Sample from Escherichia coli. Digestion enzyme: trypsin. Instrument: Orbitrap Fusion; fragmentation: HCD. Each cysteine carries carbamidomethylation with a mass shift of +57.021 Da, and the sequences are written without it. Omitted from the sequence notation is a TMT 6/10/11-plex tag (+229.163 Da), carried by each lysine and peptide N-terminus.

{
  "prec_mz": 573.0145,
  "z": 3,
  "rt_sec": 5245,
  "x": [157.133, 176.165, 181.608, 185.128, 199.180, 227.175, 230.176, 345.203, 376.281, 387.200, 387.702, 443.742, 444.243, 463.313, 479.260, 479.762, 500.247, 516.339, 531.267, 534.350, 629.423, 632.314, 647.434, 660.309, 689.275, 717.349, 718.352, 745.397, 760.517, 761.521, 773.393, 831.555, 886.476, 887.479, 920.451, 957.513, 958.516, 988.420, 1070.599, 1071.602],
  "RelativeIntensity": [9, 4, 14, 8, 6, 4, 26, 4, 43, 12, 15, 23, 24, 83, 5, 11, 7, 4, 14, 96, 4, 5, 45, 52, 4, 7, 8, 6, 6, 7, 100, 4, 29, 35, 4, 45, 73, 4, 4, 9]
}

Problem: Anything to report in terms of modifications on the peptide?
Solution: No reportable modification.

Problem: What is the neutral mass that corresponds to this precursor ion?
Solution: 1716.022 Da. Working: subtract the proton mass 1.00728 from the m/z, then multiply by 3.

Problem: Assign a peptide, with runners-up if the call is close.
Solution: DADELLAILASK
Chance of being right: 0.99

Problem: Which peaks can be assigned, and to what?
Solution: 376.28 y1, 463.31 y2, 534.35 y3, 647.43 y4, 760.52 y5, 831.56 y6, 345.20 b1, 531.27 b3, 660.31 b4, 773.39 b5, 886.48 b6, 957.51 b7, 1070.60 b8, 516.34 y3-H2O, 629.42 y4-H2O, 632.31 a4, 745.40 a5, 157.13 int LA-CO, 185.13 int LA, 199.18 int LL-CO, 227.18 int LL